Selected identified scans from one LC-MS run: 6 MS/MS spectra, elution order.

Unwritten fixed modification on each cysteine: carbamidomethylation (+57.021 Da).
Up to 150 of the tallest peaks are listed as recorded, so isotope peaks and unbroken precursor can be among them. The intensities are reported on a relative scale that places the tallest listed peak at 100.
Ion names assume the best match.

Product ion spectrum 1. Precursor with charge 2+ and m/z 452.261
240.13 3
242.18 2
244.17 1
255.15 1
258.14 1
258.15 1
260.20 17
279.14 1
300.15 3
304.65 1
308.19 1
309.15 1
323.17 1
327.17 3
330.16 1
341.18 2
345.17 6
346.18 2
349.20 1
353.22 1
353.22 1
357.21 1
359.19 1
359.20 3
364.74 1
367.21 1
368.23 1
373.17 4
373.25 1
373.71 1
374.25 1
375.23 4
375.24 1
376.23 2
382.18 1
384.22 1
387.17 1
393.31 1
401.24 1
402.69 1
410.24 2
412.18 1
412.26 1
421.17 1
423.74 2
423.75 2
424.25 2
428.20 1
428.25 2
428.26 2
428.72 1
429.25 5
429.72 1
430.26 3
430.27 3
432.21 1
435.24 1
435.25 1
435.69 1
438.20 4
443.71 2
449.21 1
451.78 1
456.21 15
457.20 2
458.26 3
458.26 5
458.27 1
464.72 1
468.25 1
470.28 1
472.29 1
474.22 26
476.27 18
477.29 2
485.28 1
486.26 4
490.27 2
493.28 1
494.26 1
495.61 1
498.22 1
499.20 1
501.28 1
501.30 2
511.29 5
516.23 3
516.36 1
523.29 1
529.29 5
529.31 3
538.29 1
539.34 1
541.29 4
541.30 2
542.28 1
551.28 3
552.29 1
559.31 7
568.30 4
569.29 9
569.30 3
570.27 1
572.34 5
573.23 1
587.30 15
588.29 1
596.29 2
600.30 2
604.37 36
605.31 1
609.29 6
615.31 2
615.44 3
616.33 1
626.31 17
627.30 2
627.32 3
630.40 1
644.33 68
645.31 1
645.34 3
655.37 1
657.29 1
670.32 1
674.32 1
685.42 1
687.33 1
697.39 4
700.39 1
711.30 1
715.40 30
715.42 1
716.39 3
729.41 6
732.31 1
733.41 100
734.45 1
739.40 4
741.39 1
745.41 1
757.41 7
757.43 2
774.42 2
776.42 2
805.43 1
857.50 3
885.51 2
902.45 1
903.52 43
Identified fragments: 260.20 y2 +IK, 375.23 y3 +D, 476.27 y4 +T, 604.37 y5 +K, 733.41 y6 +E, 367.21 y6++, 423.75 y7++ +I, 300.15 b3 +GIE, 428.25 b4 +K, 529.29 b5 +T, 644.33 b6 +D, 757.41 b7 +I, 357.21 y3-H2O, 458.26 y4-H2O, 715.40 y6-H2O, 716.39 y6-NH3, 410.24 b4-H2O, 511.29 b5-H2O, 626.31 b6-H2O, 627.30 b6-NH3, 739.40 b7-H2O, 501.30 a5, 616.33 a6, 729.41 a7, 903.52 parent, 258.14 internal EK, 330.16 internal TDI, 341.18 internal EKT-H2O, 359.19 internal EKT, 474.22 internal EKTD, 376.23 y3 isotope, 424.25 y7++ isotope
Interpretation: GIEKTDIK, secure, 99%
Calculated monoisotopic mass: 902.5073 Da | Protein's organism: Chryseobacterium nematophagum

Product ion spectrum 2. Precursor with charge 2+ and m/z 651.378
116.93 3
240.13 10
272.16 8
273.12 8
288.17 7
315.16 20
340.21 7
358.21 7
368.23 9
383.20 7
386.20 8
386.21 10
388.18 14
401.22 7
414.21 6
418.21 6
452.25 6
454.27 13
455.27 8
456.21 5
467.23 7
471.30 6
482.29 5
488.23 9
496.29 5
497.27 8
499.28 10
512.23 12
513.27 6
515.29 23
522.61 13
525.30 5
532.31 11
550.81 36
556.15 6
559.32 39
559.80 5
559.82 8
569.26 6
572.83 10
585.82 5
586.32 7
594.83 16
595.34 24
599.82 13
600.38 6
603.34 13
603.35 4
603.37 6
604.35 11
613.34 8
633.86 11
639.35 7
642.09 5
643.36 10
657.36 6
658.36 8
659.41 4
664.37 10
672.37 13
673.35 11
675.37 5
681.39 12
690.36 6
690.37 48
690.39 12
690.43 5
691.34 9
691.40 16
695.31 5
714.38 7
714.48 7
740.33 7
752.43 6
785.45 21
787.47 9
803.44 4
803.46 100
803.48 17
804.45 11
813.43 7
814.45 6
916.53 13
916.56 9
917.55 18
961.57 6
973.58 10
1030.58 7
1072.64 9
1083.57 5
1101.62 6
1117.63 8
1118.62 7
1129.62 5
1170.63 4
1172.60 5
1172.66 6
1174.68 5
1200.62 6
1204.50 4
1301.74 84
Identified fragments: 532.31 y4, 603.35 y5 +A, 690.37 y6 +S, 803.46 y7 +L, 916.56 y8 +I, 1030.58 y9 +N, 1117.63 y10 +S, 559.32 y10++, 594.83 y11++ +A, 272.16 b3 +LAS, 386.20 b4 +N, 499.28 b5 +I, 515.29 y4-NH3, 586.32 y5-NH3, 672.37 y6-H2O, 673.35 y6-NH3, 785.45 y7-H2O, 1170.63 y11-H2O, 585.82 y11-H2O++, 595.34 b6-NH3, 681.39 b7-H2O, 752.43 b8-H2O, 1301.74 parent, 273.12 internal ASN, 315.16 internal SNI, 559.82 y10++ isotope
Interpretation: LASNILSAEQKK, secure, 99%
Calculated monoisotopic mass: 1300.7351 Da

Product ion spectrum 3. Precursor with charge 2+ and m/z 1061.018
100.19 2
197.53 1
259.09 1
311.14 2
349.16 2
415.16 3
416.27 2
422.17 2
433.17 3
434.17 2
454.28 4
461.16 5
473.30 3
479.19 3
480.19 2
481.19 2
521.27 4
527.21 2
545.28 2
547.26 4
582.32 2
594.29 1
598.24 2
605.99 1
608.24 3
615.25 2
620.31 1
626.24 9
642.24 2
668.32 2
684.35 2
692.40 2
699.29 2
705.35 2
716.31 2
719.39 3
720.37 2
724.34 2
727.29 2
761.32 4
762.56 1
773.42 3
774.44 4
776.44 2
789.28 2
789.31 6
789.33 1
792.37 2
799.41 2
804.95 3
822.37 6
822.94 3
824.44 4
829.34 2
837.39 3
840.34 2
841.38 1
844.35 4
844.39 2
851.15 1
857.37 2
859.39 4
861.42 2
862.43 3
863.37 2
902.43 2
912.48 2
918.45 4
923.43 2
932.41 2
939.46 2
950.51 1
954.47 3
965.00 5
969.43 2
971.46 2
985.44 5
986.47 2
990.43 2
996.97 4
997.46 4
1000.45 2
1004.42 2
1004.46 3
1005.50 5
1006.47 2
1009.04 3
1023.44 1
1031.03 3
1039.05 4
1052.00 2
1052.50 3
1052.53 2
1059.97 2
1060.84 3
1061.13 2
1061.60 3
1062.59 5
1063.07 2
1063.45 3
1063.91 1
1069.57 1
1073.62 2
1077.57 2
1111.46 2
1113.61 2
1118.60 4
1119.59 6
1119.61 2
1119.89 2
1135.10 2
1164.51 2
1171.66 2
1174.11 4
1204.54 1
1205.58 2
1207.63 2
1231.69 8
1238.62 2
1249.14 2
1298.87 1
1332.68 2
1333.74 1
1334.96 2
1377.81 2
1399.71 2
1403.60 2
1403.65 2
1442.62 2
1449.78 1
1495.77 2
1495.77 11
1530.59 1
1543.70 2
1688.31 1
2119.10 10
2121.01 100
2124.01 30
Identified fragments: 719.39 y5, 918.45 y8 +GAA, 1005.50 y9 +S, 1118.60 y10 +L, 1231.69 y11 +I, 1495.77 y13 +YT, 626.24 b5, 789.31 b6 +Y, 461.16 b4-H2O, 608.24 b5-H2O, 985.44 b8-H2O, 761.32 a6, 1052.00 parent-H2O++, 1052.50 parent-NH3++, 2121.01 parent
Interpretation: YGEEFYTILSGAAEEWKK, probable, 90%
Calculated monoisotopic mass: 2120.0102 Da | Protein's organism: Chryseobacterium nematophagum

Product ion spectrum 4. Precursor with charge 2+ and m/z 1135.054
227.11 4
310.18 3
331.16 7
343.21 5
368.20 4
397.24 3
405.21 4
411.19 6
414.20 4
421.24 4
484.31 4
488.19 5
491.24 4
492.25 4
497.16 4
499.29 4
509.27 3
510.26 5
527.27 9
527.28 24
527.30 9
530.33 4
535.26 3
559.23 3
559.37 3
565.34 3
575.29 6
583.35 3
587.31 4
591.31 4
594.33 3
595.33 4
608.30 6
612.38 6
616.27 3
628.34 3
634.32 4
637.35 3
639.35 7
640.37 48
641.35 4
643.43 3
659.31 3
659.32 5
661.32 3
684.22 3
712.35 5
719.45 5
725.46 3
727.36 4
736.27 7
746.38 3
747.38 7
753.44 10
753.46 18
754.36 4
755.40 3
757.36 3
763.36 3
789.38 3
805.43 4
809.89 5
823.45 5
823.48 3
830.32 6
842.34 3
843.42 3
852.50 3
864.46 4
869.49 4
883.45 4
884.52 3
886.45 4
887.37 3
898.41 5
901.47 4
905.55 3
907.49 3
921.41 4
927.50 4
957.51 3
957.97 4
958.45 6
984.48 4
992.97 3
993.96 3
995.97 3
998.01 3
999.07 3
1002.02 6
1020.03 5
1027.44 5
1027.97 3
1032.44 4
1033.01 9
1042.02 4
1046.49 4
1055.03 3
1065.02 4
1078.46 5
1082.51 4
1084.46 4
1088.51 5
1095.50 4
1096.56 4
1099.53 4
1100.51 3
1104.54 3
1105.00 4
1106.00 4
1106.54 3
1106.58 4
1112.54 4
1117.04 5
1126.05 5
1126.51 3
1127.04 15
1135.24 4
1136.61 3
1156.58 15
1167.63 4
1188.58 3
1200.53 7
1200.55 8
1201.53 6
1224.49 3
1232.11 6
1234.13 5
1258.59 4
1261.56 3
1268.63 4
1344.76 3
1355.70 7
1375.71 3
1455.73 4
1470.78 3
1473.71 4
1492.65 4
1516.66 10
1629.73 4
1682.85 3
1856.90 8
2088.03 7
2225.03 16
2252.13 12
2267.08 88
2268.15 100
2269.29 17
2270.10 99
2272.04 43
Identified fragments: 310.18 y2 +YK, 659.31 y5 +DSF, 1200.55 y10, 1516.66 y13 +DSN, 1629.73 y14 +I, 1042.02 y18++, 414.20 b4, 527.28 b5 +L, 640.37 b6 +L, 753.46 b7 +I, 1156.58 b11, 1095.50 y9-H2O, 1033.01 y18-H2O++, 509.27 b5-H2O, 510.26 b5-NH3, 499.29 a5, 725.46 a7, 1126.05 parent-H2O++
Interpretation: DAVQLLIDSNSPDLEDSFYK, probable, 90%
Calculated monoisotopic mass: 2268.0798 Da

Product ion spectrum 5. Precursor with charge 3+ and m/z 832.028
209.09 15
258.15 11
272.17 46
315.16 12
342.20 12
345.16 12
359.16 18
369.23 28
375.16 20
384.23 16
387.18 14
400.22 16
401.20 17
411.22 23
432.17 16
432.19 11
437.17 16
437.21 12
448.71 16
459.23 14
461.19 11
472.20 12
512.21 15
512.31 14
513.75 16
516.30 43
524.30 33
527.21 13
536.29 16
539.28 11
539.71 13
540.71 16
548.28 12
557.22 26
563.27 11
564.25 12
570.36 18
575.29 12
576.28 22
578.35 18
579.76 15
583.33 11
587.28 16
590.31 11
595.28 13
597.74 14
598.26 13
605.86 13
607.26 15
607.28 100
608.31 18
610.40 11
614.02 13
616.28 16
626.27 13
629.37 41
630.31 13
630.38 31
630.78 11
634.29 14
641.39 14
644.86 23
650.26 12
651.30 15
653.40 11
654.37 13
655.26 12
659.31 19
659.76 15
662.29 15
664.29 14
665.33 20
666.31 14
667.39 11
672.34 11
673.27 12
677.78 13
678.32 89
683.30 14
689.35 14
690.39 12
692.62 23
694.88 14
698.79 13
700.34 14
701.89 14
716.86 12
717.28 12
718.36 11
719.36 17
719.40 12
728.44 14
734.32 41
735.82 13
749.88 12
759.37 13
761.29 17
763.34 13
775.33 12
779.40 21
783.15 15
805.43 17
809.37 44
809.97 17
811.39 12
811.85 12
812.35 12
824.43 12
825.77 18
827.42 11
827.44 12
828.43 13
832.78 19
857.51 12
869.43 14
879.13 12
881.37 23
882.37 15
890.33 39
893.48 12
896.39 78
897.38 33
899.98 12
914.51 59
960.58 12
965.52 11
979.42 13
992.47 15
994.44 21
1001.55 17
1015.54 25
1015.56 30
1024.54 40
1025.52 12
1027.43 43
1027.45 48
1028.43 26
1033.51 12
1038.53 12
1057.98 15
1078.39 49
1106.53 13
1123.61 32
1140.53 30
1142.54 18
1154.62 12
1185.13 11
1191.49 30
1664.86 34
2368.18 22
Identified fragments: 272.17 y2 +PR, 607.28 y5 +GYD, 678.32 y6 +A, 809.37 y7 +M, 896.39 y8 +S, 448.71 y8++, 1027.43 y9 +M, 1140.53 y10 +L, 359.16 b3 +TQE, 761.29 b7, 890.33 b8 +E, 1078.39 b10 +MG, 1191.49 b11 +L, 557.22 b5-H2O, 1028.43 y9 isotope
Interpretation: TQESEADEMGLYLMSMAGYDPR, secure, 99%
Calculated monoisotopic mass: 2493.0498 Da

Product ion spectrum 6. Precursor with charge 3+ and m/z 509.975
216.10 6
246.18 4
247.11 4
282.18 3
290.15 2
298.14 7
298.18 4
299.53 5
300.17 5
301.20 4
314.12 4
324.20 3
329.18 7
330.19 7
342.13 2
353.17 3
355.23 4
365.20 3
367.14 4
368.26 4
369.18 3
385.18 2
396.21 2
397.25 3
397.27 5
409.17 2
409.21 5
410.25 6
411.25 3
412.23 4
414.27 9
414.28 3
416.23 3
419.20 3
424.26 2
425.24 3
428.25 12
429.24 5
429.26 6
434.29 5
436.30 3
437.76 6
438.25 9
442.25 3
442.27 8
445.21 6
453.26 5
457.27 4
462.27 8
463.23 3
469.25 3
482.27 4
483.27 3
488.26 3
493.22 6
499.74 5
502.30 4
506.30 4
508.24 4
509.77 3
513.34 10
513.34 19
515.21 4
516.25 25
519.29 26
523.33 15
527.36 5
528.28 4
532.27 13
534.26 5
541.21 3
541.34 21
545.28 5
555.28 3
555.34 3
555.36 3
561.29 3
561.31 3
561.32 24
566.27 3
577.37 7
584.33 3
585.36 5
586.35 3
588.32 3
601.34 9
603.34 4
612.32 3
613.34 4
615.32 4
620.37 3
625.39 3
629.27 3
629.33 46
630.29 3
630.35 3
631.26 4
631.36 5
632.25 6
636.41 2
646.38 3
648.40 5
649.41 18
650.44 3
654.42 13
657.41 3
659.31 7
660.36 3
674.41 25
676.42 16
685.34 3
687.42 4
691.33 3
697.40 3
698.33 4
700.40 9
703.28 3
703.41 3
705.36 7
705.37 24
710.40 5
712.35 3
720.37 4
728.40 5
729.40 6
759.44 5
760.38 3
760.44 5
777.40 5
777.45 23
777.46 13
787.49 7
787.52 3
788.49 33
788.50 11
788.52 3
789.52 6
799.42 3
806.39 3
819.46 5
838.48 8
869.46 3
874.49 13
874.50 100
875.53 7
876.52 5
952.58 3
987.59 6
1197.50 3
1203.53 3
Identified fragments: 246.18 y2 +VK, 577.37 y5 +FAL, 648.40 y6 +A, 777.45 y7 +E, 874.50 y8 +P, 437.76 y8++, 987.59 y9 +L, 410.25 y11+++ +QI, 428.25 b4, 541.34 b5 +I, 654.42 b6 +L, 759.44 y7-H2O, 429.24 y8-NH3++, 282.18 b3-H2O, 523.33 b5-H2O, 636.41 b6-H2O, 513.34 a5, 290.15 internal AFA, 298.14 internal PEA, 329.18 internal LSQ, 442.27 internal LSQI, 445.21 internal PEAF, 516.25 internal PEAFA, 629.33 internal PEAFAL, 429.26 b4 isotope
Interpretation: VLSQILPEAFALVK, secure, 99%
Calculated monoisotopic mass: 1526.9072 Da | Protein's organism: Chryseobacterium nematophagum

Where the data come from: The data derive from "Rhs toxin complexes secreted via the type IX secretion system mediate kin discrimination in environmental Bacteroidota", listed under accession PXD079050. Sample: Chryseobacterium nematophagum. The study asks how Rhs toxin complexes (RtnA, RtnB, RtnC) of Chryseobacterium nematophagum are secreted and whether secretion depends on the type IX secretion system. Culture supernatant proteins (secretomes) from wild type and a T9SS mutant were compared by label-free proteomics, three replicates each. Experimental condition: material: culture supernatant (secreted proteins); time: overnight culture; extract: TCA precipitation. Proteins were proteolysed with trypsin. The mass spectrometer was timsTOF HT.